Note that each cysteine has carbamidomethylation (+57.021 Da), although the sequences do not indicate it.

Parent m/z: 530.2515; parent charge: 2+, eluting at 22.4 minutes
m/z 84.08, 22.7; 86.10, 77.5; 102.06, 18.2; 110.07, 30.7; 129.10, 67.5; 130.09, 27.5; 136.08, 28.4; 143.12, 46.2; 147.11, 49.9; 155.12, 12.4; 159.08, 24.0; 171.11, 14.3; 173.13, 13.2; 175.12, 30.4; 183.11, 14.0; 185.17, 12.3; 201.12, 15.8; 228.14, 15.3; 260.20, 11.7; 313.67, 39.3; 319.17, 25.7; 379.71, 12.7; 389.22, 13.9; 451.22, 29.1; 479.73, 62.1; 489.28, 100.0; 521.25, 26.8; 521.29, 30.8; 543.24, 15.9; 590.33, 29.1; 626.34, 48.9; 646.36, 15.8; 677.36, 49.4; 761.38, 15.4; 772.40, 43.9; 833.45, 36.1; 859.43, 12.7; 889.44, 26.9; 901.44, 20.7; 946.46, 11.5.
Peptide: TGGW(diox)HGLSGR
Confidence in the match: 90%
Mods: dioxidation on W4; Chemical formula: C44H66N16O15; Explained intensity: 52%; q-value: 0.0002; Observed mass: 1058.488 Da
Peaks accounted for:
m/z 84.08, 22.7 ?; 86.10, 77.5 L/I immonium; 102.06, 18.2 ?; 110.07, 30.7 H immonium; 129.10, 67.5 ?; 130.09, 27.5 ?; 136.08, 28.4 ?; 143.12, 46.2 GL-CO internal; 147.11, 49.9 ?; 155.12, 12.4 ?; 159.08, 24.0 b2; 171.11, 14.3 GL internal; 173.13, 13.2 LS-CO internal; 175.12, 30.4 y1; 183.11, 14.0 LS-H2O internal; 185.17, 12.3 ?; 201.12, 15.8 LS internal; 228.14, 15.3 ?; 260.20, 11.7 ?; 313.67, 39.3 y6^2; 319.17, 25.7 y3; 379.71, 12.7 ?; 389.22, 13.9 ?; 451.22, 29.1 y8^2; 479.73, 62.1 y9^2; 489.28, 100.0 y5; 521.25, 26.8 p-H2O^2; 521.29, 30.8 ?; 543.24, 15.9 ?; 590.33, 29.1 ?; 626.34, 48.9 y6; 646.36, 15.8 ?; 677.36, 49.4 ?; 761.38, 15.4 ?; 772.40, 43.9 ?; 833.45, 36.1 ?; 859.43, 12.7 ?; 889.44, 26.9 ?; 901.44, 20.7 y8; 946.46, 11.5 ?.

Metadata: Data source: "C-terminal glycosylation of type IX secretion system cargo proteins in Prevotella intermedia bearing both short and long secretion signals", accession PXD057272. The sample originates from Prevotella intermedia ATCC 25611 = DSM 20706. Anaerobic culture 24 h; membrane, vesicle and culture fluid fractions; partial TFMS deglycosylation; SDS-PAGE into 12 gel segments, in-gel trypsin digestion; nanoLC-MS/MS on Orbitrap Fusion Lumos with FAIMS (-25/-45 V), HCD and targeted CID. Recorded for this sample: strain: ATCC 25611; medium: brain-heart infusion and tryptic soy broth with hemin, vitamin K and cysteine; time: 24 h growth. Digested with trypsin. Data were collected on Orbitrap Fusion Lumos.